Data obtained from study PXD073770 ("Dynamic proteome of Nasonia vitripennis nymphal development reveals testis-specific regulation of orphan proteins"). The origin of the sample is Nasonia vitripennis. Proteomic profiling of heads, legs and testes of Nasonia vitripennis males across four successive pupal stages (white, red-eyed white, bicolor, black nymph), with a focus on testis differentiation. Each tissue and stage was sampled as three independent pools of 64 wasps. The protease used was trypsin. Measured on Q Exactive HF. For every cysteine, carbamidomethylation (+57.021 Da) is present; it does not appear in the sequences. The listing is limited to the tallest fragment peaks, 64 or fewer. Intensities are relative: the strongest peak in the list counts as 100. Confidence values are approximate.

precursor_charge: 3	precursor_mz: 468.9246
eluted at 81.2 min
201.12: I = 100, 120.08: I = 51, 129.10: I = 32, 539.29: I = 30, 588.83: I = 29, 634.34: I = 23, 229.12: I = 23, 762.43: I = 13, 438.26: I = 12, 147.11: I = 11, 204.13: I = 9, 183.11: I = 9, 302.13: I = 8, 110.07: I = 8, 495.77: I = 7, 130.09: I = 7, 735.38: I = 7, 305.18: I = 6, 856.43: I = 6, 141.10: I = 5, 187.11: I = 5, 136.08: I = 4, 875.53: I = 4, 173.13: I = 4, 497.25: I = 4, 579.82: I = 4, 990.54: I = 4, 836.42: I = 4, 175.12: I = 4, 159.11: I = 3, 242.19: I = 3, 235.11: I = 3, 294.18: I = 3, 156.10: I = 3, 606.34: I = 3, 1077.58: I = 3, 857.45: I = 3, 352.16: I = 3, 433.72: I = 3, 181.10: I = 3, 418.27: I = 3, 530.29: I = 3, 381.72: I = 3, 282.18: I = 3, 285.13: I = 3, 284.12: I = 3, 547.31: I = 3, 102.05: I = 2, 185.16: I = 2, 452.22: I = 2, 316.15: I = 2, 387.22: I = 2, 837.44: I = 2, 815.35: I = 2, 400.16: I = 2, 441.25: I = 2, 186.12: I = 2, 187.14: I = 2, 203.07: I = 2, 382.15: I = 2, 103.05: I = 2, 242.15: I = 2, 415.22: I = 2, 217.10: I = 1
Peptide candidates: {"DLVSDLKSELTGK": 0.99}
Mods: none | Chemical formula: C60H105N15O23 | Explained intensity: 69% | Bonds covered: 11 of 12 | Neutral mass: 1403.752 Da | Residues the ladder does not order: D1-L2
Ion assignments: 147.11 y1; 204.13 y2; 305.18 y3; 418.27 y4; 547.31 y5; 634.34 y6; 762.43 y7; 381.72 y7 2+; 875.53 y8; 438.26 y8 2+; 990.54 y9; 495.77 y9 2+; 1077.58 y10; 539.29 y10 2+; 588.83 y11 2+; 229.12 b2; 415.22 b4; 129.10 y1-H2O; 130.09 y1-NH3; 186.12 y2-H2O; 187.11 y2-NH3; 579.82 y11-H2O 2+; 201.12 a2; 387.22 a4; 203.07 internal SD; 242.19 internal LK; 284.12 internal VSD-H2O; 302.13 internal VSD; 316.15 internal SDL; 102.05 Imm-E